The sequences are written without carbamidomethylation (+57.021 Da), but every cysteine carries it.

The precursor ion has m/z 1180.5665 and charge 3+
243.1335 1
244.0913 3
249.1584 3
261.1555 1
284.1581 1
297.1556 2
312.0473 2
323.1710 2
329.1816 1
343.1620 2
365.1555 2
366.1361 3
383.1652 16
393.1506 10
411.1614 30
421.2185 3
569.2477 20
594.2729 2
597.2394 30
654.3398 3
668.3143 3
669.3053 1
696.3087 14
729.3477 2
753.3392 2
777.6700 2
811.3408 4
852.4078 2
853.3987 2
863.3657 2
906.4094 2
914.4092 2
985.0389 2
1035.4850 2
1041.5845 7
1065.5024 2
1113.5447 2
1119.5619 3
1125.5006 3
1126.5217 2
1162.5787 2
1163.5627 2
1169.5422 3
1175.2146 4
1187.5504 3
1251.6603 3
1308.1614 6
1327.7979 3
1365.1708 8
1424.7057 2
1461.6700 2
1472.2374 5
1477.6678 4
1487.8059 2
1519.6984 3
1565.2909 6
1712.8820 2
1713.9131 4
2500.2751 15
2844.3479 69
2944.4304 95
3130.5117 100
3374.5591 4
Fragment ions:
y23++ 1365.1708
y24 2844.3479
y25++ 1472.2374
y26++ 1565.2909
b4 411.1614
b5 597.2394
b6 696.3087
b7 811.3408
b29 3374.5591
b4-H2O 393.1506
a4 383.1652
a5 569.2477
a6 668.3143
Leading candidate: GESHWVDDDCEEIRVPECPAGFVRPPLIIF
Certainty: about even, 60%

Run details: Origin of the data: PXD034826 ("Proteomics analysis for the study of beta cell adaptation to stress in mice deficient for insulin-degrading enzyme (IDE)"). Taxonomy: Mus musculus. Islets (~100 per mouse) lysed in RIPA, ethanol-precipitated, reduced/alkylated (TCEP/CAA), trypsin digested; nanoLC on 50 cm C18 column, 180 min gradient, Q Exactive Plus, top-10 data-dependent HCD, triplicate injections. Sample details: strain: NOD; material: pancreatic islets. Proteolysis was carried out with trypsin. Charge deconvolution was applied to those fragments whose charge was readable.